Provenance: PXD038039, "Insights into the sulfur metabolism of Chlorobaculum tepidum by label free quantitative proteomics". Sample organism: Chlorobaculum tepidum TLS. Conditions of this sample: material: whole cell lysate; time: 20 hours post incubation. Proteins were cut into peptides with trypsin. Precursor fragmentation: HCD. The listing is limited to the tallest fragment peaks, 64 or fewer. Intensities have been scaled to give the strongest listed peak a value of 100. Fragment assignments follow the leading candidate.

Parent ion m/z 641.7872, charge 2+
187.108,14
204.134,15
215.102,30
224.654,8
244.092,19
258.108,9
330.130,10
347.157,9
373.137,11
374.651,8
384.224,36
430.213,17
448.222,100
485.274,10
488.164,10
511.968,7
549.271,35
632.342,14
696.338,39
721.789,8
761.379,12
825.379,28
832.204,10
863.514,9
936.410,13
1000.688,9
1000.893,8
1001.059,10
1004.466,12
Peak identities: y2 at 204.134 | y4 at 448.222 | y5 at 549.271 | y6 at 696.338 | y7 at 825.379 | b2 at 215.102 | b3 at 330.130 | y4-CH4SO at 384.224 | y4-H2O at 430.213 | y5-CH4SO at 485.274 | y6-CH4SO at 632.342 | y7-CH4SO at 761.379 | y8-NH3 at 936.410 | y9-CH4SO at 1004.466 | a2 at 187.108 | DQ internal at 244.092 | QE internal at 258.108 | DQE internal at 373.137 | DDQE internal at 488.164
Proposed sequence: VDDQEFTPM(+15.99)GK - 99%
Calculated mass: 1281.5547 Da
Mass error: +4.0 ppm
Cleavages seen: 7 of 10
Protein match: Endonuclease/exonuclease/phosphatase domain-containing protein (CT0957, Q8KDT7)
Taxon: Chlorobaculum tepidum